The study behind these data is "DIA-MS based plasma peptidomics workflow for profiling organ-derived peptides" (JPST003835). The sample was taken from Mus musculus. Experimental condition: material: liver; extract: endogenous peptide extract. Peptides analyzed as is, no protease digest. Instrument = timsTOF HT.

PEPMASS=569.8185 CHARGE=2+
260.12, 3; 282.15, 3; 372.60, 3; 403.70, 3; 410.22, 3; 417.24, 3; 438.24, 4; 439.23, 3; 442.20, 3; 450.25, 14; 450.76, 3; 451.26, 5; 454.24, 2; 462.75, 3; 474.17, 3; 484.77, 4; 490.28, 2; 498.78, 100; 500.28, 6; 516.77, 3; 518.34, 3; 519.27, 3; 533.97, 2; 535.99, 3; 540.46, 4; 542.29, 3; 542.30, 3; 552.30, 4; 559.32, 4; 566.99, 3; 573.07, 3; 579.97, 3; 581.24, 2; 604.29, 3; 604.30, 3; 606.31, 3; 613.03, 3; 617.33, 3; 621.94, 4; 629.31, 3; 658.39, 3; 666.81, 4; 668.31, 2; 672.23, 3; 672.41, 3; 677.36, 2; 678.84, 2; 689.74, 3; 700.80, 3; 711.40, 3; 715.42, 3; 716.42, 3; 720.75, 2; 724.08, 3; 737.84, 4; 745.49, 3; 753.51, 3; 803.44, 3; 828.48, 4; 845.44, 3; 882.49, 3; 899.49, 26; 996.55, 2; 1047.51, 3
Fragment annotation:
559.32 → y5
658.39 → y6 +V
715.42 → y7 +G
899.49 → y9 +PS
450.25 → y9++
996.55 → y10 +P
498.78 → y10++
677.36 → b8
542.29 → y5-NH3
282.15 → int PPS
438.24 → int PPSGV
Top candidate: AAPPSGVPSSIR [confident]
Elemental formula: C49H83N15O16
Calculated monoisotopic mass: 1137.6142 Da
Precursor error: +7.2 ppm
Share of listed intensity explained: 50%
Bonds covered: 6 of 11
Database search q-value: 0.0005
Protein match: Diphosphoinositol polyphosphate phosphohydrolase 2 (Nudt4, Q8R2U6)
Organism: Mus musculus
Order not shown by the fragments: P4-S5, S9-R12